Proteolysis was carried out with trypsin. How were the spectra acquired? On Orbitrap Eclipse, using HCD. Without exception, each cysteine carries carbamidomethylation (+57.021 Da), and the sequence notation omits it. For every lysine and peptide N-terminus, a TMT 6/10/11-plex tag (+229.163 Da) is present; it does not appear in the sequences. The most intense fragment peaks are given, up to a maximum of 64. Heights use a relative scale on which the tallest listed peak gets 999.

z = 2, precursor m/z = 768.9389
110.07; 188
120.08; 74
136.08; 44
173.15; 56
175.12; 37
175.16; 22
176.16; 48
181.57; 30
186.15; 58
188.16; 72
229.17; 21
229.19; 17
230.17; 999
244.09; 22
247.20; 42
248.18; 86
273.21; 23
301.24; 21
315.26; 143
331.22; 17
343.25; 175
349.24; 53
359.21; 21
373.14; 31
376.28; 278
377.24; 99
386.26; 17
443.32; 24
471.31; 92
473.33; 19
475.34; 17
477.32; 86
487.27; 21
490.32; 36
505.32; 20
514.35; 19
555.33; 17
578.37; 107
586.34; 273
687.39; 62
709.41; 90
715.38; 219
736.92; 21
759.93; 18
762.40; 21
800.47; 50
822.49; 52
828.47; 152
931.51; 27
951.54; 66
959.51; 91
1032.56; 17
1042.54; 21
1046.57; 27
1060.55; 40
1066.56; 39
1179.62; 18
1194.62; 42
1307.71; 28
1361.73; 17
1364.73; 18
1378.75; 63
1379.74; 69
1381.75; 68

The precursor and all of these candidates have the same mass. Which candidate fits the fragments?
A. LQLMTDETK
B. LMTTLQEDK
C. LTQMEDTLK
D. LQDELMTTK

D. Ion matches (b and y): 8 for A, 4 for B, 3 for C and 15 for D.

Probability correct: 0.99
Fragment assignments:
230.17	whole tag
244.09	internal QD
315.26	a1
343.25	b1
373.14	internal QDE
376.28	y1
443.32	a2
471.31	b2
477.32	y2
578.37	y3
586.34	b3
687.39	a4
709.41	y4
715.38	b4
759.93	parent-H2O(2+)
800.47	a5
822.49	y5
828.47	b5
931.51	a6
951.54	y6
959.51	b6
1032.56	a7
1042.54	b7-H2O
1060.55	b7
1066.56	y7
1194.62	y8